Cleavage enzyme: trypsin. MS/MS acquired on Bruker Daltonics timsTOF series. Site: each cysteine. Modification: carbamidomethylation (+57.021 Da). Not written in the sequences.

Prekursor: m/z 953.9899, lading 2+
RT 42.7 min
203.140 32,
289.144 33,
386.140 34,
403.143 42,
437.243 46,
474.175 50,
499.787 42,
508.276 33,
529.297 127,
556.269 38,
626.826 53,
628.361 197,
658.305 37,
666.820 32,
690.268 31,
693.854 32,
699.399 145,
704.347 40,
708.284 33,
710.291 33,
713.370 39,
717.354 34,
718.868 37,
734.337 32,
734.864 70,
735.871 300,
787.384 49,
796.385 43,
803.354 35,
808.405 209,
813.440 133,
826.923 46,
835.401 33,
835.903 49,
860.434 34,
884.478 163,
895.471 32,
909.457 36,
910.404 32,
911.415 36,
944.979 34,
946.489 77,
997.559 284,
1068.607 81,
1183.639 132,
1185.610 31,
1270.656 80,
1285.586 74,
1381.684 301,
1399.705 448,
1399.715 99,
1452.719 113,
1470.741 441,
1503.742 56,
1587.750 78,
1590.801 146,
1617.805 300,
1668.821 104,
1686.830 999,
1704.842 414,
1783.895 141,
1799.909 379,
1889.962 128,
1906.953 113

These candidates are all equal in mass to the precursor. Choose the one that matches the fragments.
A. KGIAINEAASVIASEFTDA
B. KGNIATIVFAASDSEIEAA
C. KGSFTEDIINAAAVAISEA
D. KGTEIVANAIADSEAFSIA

The answer is D, KGTEIVANAIADSEAFSIA. b and y ions with a match: 1 for A, 1 for B, 1 for C and 19 for D.

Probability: 0.99
Matched peaks:
mz,ion
203.140,y2
403.143,int ADSE
437.243,y4
508.276,y5
529.297,b5
626.826,b13-H2O 2+
628.361,b6
699.399,b7
735.871,b15 2+
813.440,b8
884.478,b9
909.457,b18 2+
910.404,y9
911.415,y9 M+1
944.979,precursor-H2O 2+
997.559,b10
1068.607,b11
1183.639,b12
1270.656,b13
1381.684,b14-H2O
1399.705,b14
1452.719,b15-H2O
1470.741,b15
1617.805,b16
1686.830,b17-H2O
1704.842,b17
1799.909,b18-H2O